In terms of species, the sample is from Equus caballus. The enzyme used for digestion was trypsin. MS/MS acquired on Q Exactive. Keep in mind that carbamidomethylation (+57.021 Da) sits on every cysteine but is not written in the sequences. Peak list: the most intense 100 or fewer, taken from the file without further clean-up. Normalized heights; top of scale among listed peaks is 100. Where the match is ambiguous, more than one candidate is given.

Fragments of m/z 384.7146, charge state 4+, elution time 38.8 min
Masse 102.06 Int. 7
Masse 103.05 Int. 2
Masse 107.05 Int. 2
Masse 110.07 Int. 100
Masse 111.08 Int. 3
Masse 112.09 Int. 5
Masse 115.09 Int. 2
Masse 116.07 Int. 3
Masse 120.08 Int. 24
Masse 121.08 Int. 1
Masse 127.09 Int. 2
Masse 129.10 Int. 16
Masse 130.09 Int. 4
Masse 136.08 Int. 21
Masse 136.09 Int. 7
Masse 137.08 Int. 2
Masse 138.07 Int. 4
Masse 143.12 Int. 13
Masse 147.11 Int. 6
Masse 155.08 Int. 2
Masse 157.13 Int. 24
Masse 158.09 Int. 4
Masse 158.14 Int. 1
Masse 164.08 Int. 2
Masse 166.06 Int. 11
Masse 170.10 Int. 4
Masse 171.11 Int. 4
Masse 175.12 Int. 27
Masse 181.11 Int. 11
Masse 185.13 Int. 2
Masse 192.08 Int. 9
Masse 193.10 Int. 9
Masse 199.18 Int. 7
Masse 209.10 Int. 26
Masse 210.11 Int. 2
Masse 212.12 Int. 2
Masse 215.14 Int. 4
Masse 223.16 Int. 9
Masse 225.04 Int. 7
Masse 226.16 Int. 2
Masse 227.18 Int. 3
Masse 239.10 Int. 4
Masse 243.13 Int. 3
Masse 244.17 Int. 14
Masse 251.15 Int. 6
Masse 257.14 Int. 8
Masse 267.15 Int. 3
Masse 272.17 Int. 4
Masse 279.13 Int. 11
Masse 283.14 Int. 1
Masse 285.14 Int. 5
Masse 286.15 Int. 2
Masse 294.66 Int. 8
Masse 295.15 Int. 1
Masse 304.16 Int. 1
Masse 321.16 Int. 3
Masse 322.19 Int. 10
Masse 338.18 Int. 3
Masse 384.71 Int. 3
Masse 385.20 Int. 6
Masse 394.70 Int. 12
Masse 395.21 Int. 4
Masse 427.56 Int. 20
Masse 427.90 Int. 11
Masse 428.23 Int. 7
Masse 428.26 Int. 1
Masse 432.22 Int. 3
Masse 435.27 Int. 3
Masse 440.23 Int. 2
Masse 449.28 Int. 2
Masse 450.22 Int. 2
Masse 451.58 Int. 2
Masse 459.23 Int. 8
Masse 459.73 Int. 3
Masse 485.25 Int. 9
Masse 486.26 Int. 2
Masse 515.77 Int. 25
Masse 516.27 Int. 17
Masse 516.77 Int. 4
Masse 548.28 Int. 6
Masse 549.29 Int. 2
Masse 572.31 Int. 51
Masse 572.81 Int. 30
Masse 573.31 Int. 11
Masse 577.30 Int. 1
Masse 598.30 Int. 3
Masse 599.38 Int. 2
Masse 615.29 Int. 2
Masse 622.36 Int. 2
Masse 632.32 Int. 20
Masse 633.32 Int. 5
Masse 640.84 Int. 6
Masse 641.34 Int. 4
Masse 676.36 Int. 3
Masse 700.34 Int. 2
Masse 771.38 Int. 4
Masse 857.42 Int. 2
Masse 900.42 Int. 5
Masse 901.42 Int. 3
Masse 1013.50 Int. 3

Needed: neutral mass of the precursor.
1534.829 Da, calculated as (m/z − 1.00728) × 4.

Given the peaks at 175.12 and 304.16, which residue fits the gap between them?
The gap comes to 129.04. The residue that fits is glutamate (E), residue mass 129.04.

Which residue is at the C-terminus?
R (arginine).

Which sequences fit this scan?
ALAHLLEAERQER [99%]

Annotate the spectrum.
175.12: y1 +R, 304.16: y2 +E, 432.22: y3 +Q, 294.66: y4 2+ +R, 394.70: y6 2+ +AE, 459.23: y7 2+ +E, 515.77: y8 2+ +L, 572.31: y9 2+ +L, 640.84: y10 2+ +H, 427.56: y10 3+, 676.36: y11 2+ +A, 185.13: b2 +AL, 158.09: y1-NH3, 286.15: y2-H2O, 700.34: y5-NH3, 771.38: y6-NH3, 900.42: y7-NH3, 450.22: y7-H2O 2+, 1013.50: y8-NH3, 157.13: a2, 384.71: p 4+, 181.11: internal AH-CO, 199.18: internal LL-CO, 209.10: internal AH, 215.14: internal LE-CO, 223.16: internal HL-CO, 227.18: internal LL, 243.13: internal LE, 251.15: internal HL, 322.19: internal LAH, 435.27: internal LAHL, 485.25: internal AERQ, 102.06: immonium E, 110.07: immonium H, 112.09: immonium R-NH3, 111.08: immonium H isotope, 158.14: a2 isotope, 210.11: internal AH isotope, 395.21: y6 2+ isotope, 427.90: y10 3+ isotope, 428.23: y10 3+ 2nd isotope, 459.73: y7 2+ isotope, 486.26: internal AERQ isotope, 516.27: y8 2+ isotope, 516.77: y8 2+ 2nd isotope, 572.81: y9 2+ isotope, 573.31: y9 2+ 2nd isotope, 641.34: y10 2+ isotope, 901.42: y7-NH3 isotope